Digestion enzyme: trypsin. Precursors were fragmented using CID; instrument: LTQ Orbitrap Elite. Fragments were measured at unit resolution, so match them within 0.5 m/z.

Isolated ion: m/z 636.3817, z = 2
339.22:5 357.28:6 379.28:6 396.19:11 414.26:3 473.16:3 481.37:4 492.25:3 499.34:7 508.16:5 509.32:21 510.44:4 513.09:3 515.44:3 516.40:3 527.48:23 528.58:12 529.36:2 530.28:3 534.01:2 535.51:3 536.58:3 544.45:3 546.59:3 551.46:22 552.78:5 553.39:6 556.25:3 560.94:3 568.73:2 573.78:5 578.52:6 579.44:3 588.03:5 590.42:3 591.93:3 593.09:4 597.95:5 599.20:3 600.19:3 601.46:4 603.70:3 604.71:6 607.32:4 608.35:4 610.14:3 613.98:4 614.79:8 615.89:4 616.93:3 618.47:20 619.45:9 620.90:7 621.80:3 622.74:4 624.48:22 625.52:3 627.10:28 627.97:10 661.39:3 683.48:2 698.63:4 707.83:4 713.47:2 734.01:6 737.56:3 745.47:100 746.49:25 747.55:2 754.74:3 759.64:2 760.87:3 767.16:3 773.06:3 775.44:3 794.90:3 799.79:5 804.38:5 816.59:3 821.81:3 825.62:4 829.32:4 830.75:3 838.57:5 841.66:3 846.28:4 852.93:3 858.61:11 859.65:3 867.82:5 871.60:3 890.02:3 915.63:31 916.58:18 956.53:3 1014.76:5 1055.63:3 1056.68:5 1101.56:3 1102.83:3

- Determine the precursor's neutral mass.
  By the relation M = (m/z − 1.00728) × 2, M is 1270.749 Da.

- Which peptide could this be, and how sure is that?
  * GISVGIPITSTVK: 0.99

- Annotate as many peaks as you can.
  b4 (357.28); b5-H2O (396.19); b5 (414.26); b6-H2O (509.32); b6-H2O+i (510.44); b6 (527.48); y11²⁺ (551.46); b7 (624.48); b7+i (625.52); b8 (737.56); y7 (745.47); y7+i (746.49); b9 (838.57); y8 (858.61); y8+i (859.65); y9 (915.63); y9+i (916.58); y10 (1014.76)